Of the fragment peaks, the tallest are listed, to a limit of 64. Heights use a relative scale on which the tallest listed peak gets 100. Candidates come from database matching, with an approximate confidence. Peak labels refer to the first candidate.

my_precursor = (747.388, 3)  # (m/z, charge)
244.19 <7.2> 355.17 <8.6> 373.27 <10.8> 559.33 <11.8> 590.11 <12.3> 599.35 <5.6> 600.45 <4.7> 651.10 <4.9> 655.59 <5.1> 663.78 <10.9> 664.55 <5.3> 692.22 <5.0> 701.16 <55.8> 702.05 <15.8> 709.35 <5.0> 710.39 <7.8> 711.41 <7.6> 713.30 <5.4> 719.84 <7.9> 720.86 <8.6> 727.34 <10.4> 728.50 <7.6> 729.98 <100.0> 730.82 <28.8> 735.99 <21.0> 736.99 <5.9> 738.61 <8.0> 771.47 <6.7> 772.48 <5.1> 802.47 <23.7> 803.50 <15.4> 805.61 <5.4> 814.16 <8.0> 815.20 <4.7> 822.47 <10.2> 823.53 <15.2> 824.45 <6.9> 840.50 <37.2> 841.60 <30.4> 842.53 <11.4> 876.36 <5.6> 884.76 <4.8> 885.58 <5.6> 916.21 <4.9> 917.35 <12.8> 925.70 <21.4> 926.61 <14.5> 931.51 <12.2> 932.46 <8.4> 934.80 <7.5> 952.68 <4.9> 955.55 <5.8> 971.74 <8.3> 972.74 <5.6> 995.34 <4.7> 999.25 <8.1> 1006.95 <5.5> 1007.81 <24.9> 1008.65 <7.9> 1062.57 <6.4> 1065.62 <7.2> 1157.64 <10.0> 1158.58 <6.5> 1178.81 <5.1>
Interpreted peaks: [(244.19, "y2"), (373.27, "y3"), (559.33, "y5"), (590.11, "b11(2+)"), (655.59, "b12(2+)"), (701.16, "y13(2+)"), (709.35, "b7-H2O"), (710.39, "b7-NH3"), (719.84, "b13(2+)"), (727.34, "b7"), (802.47, "y8"), (803.50, "y8 13C"), (814.16, "y15(2+)"), (822.47, "b8-H2O"), (823.53, "b8-NH3"), (824.45, "b8-NH3 13C"), (840.50, "b8"), (925.70, "b18-H2O(2+)"), (931.51, "y9"), (932.46, "y9 13C"), (971.74, "y18(2+)"), (999.25, "b19(2+)"), (1062.57, "y10"), (1065.62, "b10"), (1178.81, "b11")]
Hits: {"NIASLDLLPQLMEGDASVEPK": "99%"}
Modified residues: none
Molecular formula: C97H162N24O34S
Explained intensity: 42%
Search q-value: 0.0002
Species: Chlamydomonas reinhardtii
Measured neutral mass: 2239.142 Da
Stretches of unproven order: N1-A3, S4-D6, P9-Q10, G14-A16, S17-V18, P20-K21

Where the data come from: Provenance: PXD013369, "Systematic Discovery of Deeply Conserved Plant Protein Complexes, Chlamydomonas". The origin of the sample is Chlamydomonas reinhardtii. The sample: run type: fraction series; strain: UTEX 2337 (cell wall-less); material: whole cells; extract: nuclear extract (CelLytic PN kit); method: size exclusion fractionation (BioSep-SEC-s4000), Orbitrap Fusion; fraction: 27. Proteolytic enzyme: trypsin. Fragments were measured at unit resolution, so match them within 0.5 m/z.